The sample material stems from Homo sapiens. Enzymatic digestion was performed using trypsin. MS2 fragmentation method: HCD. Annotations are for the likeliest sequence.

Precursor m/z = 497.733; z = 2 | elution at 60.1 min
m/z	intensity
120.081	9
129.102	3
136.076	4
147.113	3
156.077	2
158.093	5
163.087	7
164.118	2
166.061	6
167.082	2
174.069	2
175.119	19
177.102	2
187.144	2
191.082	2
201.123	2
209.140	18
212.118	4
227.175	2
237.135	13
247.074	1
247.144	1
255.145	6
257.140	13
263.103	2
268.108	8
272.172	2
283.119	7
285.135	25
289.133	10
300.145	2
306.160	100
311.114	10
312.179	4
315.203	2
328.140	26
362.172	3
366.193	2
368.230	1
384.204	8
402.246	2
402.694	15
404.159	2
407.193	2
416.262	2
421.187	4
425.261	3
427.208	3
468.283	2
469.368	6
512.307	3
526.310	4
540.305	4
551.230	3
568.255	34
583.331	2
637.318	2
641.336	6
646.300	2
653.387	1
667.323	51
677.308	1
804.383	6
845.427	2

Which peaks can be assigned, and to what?
y1 = 175.119 | y2 = 306.160 | y3 = 421.187 | y4 = 568.255 | y5 = 667.323 | y6 = 804.383 | y6++ = 402.694 | b1 = 191.082 | b2 = 328.140 | b3 = 427.208 | y1-NH3 = 158.093 | y2-NH3 = 289.133 | y3-NH3 = 404.159 | y4-NH3 = 551.230 | a1 = 163.087 | a2 = 300.145 | HV-CO internal = 209.140 | HV internal = 237.135 | DM internal = 247.074 | VF internal = 247.144 | FD internal = 263.103 | VFD internal = 362.172 | HVF internal = 384.204 | Imm-F = 120.081

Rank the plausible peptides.
(carb)-FHVFDMR
Confidence in the match: secure, 99%

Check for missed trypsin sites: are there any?
None.

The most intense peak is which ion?
m/z 306.160 is labelled y2, which refers to the last 2 residues (MR), charge 1+.

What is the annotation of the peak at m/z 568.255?
The peak at m/z 568.255 belongs to y4, i.e. the last 4 residues (FDMR), charge 1+.